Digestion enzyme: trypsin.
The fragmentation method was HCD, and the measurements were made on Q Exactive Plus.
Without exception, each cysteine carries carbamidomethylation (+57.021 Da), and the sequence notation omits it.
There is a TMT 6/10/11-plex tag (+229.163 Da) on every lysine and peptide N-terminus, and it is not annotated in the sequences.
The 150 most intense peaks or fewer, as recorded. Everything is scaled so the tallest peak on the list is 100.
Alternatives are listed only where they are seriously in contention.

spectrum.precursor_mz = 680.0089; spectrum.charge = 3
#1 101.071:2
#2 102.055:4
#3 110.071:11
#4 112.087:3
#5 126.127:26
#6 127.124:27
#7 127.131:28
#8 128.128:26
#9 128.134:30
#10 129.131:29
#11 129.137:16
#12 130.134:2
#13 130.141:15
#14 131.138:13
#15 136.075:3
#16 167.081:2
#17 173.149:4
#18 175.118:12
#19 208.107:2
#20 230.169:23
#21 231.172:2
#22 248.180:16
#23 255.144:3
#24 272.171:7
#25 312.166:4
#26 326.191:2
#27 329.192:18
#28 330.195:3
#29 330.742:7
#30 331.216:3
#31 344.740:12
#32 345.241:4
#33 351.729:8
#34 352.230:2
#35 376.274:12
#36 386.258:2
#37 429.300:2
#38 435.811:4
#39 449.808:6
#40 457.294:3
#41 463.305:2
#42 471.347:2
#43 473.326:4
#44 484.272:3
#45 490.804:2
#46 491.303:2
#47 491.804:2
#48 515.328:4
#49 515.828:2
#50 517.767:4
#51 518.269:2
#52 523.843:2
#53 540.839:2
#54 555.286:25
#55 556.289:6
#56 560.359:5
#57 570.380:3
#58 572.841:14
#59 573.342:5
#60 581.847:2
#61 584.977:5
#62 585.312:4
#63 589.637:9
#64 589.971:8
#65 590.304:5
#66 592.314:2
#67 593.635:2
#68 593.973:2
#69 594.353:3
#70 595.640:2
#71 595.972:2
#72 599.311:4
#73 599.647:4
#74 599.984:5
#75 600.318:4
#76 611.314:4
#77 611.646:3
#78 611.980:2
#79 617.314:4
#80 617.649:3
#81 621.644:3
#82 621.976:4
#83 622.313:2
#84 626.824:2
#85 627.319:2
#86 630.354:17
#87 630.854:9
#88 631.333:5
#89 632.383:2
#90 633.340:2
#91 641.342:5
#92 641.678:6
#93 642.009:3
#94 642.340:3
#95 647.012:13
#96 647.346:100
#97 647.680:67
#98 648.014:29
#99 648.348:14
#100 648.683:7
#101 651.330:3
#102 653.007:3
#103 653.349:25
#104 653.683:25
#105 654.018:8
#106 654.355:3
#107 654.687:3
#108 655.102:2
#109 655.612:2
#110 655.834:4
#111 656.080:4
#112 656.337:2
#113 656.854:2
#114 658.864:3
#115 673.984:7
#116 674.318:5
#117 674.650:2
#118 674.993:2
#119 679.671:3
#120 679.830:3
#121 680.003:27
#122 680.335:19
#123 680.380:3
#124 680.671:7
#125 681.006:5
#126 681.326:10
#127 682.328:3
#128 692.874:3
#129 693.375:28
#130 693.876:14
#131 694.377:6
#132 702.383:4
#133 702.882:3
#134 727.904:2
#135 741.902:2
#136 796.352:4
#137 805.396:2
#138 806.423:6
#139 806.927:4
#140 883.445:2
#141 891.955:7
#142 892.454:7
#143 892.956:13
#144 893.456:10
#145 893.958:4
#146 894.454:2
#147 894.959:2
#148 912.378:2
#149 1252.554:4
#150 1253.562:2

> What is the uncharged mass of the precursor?
In daltons, 2037.005, from (m/z − 1.00728) × 3.

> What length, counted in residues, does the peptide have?
14 residues in total.

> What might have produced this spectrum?
TKPLMDDGS[Phospho]PEGPR - 99%

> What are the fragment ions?
| m/z | ion |
|---|---|
| 102.055 | immonium E |
| 112.087 | immonium R-NH3 |
| 126.127 | reporter ion |
| 127.124 | reporter ion |
| 127.131 | reporter ion |
| 128.128 | reporter ion |
| 128.134 | reporter ion |
| 129.131 | reporter ion |
| 129.137 | reporter ion |
| 130.134 | reporter ion |
| 130.141 | reporter ion |
| 131.138 | reporter ion |
| 175.118 | y1+ |
| 230.169 | intact tag |
| 231.172 | intact tag isotope |
| 255.144 | y2-NH3+ |
| 272.171 | y2+ |
| 312.166 | y3-NH3+ |
| 329.192 | y3+ |
| 330.195 | y3+ isotope |
| 331.216 | b1+ |
| 344.740 | b2++ |
| 345.241 | b2++ isotope |
| 449.808 | b4++ |
| 515.328 | b5++ |
| 515.828 | b5++ isotope |
| 555.286 | y5+ |
| 556.289 | y5+ isotope |
| 572.841 | b6++ |
| 573.342 | b6++ isotope |
| 630.354 | b7++ |
| 630.854 | b7++ isotope |
| 647.346 | precursor-H3PO4+++ |
| 647.680 | precursor-H3PO4+++ isotope |
| 648.014 | precursor-H3PO4+++ 2nd isotope |
| 648.348 | precursor-H3PO4+++ 3rd isotope |
| 658.864 | b8++ |
| 680.003 | precursor+++ |
| 680.335 | precursor+++ isotope |
| 680.671 | precursor+++ 2nd isotope |
| 681.006 | precursor+++ 3rd isotope |
| 693.375 | b9-H3PO4++ |
| 693.876 | b9-H3PO4++ isotope |
| 694.377 | b9-H3PO4++ 2nd isotope |
| 741.902 | b10-H3PO4++ |
| 796.352 | y8-H3PO4+ |
| 806.423 | b11-H3PO4++ |
| 806.927 | b11-H3PO4++ isotope |
| 1252.554 | y12-H3PO4+ |
| 1253.562 | y12-H3PO4+ isotope |

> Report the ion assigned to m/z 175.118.
The ion at m/z 175.118 is y1+, corresponding to the last residue (R), charge 1+.

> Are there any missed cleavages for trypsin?
None present.

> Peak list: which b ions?
b1, b2, b4, b5, b6, b7 and b8.

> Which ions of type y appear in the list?
y1, y2, y3 and y5.